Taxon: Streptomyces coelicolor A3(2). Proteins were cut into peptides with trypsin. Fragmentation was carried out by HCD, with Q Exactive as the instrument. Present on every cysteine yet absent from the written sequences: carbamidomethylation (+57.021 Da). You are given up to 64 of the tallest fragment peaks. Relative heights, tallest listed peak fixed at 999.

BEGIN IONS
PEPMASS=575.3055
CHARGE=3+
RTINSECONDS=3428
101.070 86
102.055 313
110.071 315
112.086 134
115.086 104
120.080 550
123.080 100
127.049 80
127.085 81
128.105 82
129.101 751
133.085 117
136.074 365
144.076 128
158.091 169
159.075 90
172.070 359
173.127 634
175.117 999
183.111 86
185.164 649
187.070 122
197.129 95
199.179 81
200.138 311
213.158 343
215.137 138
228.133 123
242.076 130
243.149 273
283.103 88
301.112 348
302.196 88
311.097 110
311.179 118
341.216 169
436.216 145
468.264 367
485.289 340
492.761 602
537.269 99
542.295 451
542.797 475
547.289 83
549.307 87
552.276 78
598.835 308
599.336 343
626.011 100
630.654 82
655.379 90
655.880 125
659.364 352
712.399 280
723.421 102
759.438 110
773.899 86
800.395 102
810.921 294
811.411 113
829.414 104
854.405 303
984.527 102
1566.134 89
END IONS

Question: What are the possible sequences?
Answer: NGENLLVLAGEEPGRR
How sure: confident

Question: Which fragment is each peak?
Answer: 175.117 [y(1)]; 485.289 [y(4)]; 243.149 [y(4)++]; 800.395 [y(7)]; 436.216 [y(8)++]; 492.761 [y(9)++]; 542.295 [y(10)++]; 598.835 [y(11)++]; 655.379 [y(12)++]; 712.399 [y(13)++]; 172.070 [b(2)]; 301.112 [b(3)]; 158.091 [y(1)-NH3]; 468.264 [y(4)-NH3]; 854.405 [y(8)-NH3]; 283.103 [b(3)-H2O]; 144.076 [a(2)]; 311.179 [internal PGR]; 341.216 [internal NLL]; 102.055 [E immonium]; 112.086 [R-NH3 immonium]; 542.797 [y(10)++ iso1]; 599.336 [y(11)++ iso1]; 655.880 [y(12)++ iso1]